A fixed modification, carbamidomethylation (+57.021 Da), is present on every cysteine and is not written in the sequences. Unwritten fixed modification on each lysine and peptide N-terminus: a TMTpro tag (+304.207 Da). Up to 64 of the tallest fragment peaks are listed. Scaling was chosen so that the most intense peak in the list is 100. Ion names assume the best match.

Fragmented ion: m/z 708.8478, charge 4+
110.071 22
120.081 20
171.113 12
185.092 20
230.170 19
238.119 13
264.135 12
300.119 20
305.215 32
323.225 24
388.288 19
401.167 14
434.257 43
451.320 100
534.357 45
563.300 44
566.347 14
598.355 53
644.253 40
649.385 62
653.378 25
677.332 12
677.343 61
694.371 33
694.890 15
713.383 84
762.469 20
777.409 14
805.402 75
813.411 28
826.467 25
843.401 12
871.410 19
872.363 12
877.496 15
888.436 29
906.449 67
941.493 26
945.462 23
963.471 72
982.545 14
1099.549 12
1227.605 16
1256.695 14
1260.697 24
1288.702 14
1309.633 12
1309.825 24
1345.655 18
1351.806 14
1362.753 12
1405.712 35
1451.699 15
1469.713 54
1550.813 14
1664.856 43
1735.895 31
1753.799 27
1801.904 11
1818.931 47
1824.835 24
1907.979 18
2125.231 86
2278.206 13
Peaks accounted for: int PS 185.092 | int PSD 300.119 | intact tag 305.215 | int TPSD 401.167 | b1 434.257 | y1 451.320 | y2-64 534.357 | b2 563.300 | y2 598.355 | int PSDTQD 644.253 | y3-64 649.385 | b3 677.343 | y3 713.383 | y4-64 762.469 | a4 777.409 | b4 805.402 | y4 826.467 | y5-64 877.496 | b5-18 888.436 | b5 906.449 | y5 941.493 | b6-18 945.462 | b6 963.471 | b10-18 1345.655 | y10-64 1405.712 | y10-18 1451.699 | y10 1469.713
Interpretation: EENQTGPTTTPSDTQDLDM[Oxidation]K
P(correct): 0.99
Close rivals: none
Modified residues: oxidation on M19
Molecular formula: C104[13C]14H192N26[15N]4O47S
Calculated monoisotopic mass: 2831.3628 Da
Error: -0.2 ppm
Matched intensity: 59%
Bond coverage: 12 of 19
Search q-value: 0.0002
Organism: Rattus norvegicus
Residues whose order the peaks leave open: P7-T10, P11-Q15

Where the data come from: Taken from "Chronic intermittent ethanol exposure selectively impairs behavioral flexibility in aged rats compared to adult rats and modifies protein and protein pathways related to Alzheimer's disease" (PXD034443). organism=Rattus norvegicus. Proteins were digested with trypsin. Acquisition instrument: Q Exactive HF.